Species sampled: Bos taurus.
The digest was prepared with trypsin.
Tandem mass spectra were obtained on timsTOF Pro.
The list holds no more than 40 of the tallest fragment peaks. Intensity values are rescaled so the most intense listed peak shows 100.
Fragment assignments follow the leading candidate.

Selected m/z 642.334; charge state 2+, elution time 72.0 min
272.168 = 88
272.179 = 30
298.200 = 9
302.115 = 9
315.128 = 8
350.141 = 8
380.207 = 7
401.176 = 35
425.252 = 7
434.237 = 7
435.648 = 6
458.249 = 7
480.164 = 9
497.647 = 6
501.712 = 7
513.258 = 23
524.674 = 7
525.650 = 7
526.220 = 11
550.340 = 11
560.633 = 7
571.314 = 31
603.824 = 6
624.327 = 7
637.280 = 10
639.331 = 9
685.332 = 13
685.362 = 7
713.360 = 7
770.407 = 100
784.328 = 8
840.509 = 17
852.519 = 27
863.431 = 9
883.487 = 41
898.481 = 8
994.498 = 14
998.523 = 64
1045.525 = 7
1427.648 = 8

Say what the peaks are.
y2 at 272.168; y5 at 571.314; y7 at 770.407; y8 at 883.487; y9 at 998.523; b3 at 401.176; b6 at 713.360; y6-18 at 624.327; b9-18 at 994.498; a6 at 685.362

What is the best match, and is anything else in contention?
VWDLQAALDPR, probability 99%

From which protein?
F-box and WD repeat domain containing 11 (FBXW11, A0ABI0P3D5), residues 488 to 498.

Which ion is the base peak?
The ion y7 gives the peak at m/z 770.407; it corresponds to the last 7 residues (QAALDPR), charge 1+.

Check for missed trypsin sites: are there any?
The peptide contains none.

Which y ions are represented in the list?
y2, y5, y7, y8 and y9.